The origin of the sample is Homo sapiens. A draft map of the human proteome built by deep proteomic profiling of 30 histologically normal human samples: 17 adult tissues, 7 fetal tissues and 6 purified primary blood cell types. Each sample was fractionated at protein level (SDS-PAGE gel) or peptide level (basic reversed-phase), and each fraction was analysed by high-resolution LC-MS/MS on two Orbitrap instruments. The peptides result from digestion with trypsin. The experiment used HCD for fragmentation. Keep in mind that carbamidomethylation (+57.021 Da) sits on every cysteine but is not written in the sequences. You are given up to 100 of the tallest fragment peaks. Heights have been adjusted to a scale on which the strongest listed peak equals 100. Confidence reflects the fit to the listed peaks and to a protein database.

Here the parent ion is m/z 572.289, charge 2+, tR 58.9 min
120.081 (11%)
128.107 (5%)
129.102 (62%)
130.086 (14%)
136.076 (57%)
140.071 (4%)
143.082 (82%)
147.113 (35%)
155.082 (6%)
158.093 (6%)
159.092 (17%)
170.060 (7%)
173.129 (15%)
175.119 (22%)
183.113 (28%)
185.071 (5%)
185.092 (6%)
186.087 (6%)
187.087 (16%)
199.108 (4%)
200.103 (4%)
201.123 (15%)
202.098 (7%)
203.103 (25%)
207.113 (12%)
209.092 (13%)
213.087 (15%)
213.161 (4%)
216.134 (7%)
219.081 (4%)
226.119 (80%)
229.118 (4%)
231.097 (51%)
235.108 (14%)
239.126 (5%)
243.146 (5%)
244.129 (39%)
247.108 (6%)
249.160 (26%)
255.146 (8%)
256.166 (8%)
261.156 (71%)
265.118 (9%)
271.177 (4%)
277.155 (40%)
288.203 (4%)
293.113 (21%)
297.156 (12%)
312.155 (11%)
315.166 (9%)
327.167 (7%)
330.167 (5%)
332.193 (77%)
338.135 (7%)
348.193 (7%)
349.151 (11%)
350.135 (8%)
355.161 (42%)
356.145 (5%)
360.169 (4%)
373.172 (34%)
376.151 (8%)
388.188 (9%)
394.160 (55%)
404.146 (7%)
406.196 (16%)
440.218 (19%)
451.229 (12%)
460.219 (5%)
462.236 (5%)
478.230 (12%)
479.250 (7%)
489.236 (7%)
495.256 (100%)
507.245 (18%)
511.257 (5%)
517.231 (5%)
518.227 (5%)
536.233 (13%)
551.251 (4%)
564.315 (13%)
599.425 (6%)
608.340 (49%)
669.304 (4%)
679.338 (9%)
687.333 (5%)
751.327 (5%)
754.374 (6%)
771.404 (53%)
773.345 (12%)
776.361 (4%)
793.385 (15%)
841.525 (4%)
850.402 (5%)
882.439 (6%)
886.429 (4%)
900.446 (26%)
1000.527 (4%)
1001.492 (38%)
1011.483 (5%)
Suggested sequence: (+43.01)-VTEYLYANK
ID confidence: 99%
Mods: carbamylation on the N-terminus
Molecular formula: C52H78N12O17
Calculated monoisotopic mass: 1142.5608 Da
Order taken from the database: none
Assigned peaks: 147.113: y1 | 261.156: y2 | 332.193: y3 | 495.256: y4 | 608.340: y5 | 771.404: y6 | 900.446: y7 | 1001.492: y8 | 143.082: b1 | 244.129: b2 | 373.172: b3 | 536.233: b4 | 129.102: y1-H2O | 130.086: y1-NH3 | 243.146: y2-H2O | 315.166: y3-NH3 | 478.230: y4-NH3 | 754.374: y6-NH3 | 882.439: y7-H2O | 226.119: b2-H2O | 355.161: b3-H2O | 518.227: b4-H2O | 216.134: a2 | 158.093: internal AN-CO | 186.087: internal AN | 203.103: internal TE-CO | 207.113: internal YA-CO | 213.087: internal TE-H2O | 231.097: internal TE | 235.108: internal YA | 249.160: internal YL-CO | 265.118: internal EY-CO | 277.155: internal YL | 293.113: internal EY | 348.193: internal LYA | 349.151: internal YAN | 376.151: internal TEY-H2O | 388.188: internal EYL-H2O | 394.160: internal TEY | 406.196: internal EYL | 440.218: internal YLY | 462.236: internal LYAN | 507.245: internal TEYL | 511.257: internal YLYA | 136.076: immonium Y